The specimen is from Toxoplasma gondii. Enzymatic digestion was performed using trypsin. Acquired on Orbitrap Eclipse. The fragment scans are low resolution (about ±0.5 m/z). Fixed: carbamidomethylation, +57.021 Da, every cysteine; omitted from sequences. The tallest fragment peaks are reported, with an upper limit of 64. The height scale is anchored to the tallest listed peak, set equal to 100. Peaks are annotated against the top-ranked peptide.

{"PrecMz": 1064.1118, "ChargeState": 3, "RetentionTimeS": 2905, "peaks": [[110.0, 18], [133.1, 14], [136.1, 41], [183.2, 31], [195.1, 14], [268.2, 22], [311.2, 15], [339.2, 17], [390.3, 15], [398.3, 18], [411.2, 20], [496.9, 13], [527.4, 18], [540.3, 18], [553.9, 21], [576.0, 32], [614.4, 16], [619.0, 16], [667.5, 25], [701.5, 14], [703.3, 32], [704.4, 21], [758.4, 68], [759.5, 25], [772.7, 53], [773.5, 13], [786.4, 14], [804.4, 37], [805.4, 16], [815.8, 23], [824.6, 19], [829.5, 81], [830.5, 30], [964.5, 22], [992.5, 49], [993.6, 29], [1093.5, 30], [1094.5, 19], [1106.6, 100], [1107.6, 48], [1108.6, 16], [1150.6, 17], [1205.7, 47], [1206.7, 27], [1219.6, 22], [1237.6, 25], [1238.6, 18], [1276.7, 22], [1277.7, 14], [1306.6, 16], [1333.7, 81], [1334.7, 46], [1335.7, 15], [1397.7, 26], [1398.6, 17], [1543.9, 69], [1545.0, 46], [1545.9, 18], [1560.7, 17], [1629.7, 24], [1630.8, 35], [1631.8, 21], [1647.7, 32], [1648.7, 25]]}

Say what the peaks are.
136.1 = Y immonium | 195.1 = b2 | 268.2 = a3 | 390.3 = y3 | 411.2 = b4 | 496.9 = y9^2 | 527.4 = y4 | 540.3 = b5 | 553.9 = y10^2 | 576.0 = b10^2 | 614.4 = y5 | 667.5 = y13^2 | 701.5 = y6 | 703.3 = b6 | 758.4 = y7 | 759.5 = y7 M+1 | 772.7 = y15^2 | 786.4 = b7-H2O | 804.4 = b7 | 805.4 = b7 M+1 | 824.6 = b14^2 | 829.5 = y8 | 830.5 = y8 M+1 | 964.5 = b8 | 992.5 = y9 | 1093.5 = b9 | 1094.5 = b9 M+1 | 1106.6 = y10 | 1107.6 = y10 M+1 | 1150.6 = b10 | 1205.7 = y11 | 1206.7 = y11 M+1 | 1219.6 = b11-H2O | 1237.6 = b11 | 1238.6 = b11 M+1 | 1276.7 = y12 | 1277.7 = y12 M+1 | 1333.7 = y13 | 1334.7 = y13 M+1 | 1397.7 = b12 | 1398.6 = b12 M+1 | 1543.9 = y15 | 1545.0 = y15 M+1 | 1560.7 = b13 | 1630.8 = y16 | 1631.8 = y16 M+1 | 1647.7 = b14 | 1648.7 = b14 M+1

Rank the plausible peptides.
1. HGTDEYTCEGSCYSPIGAVNYAGSSHSQR [secure, 99%]

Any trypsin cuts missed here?
Missed sites: 0.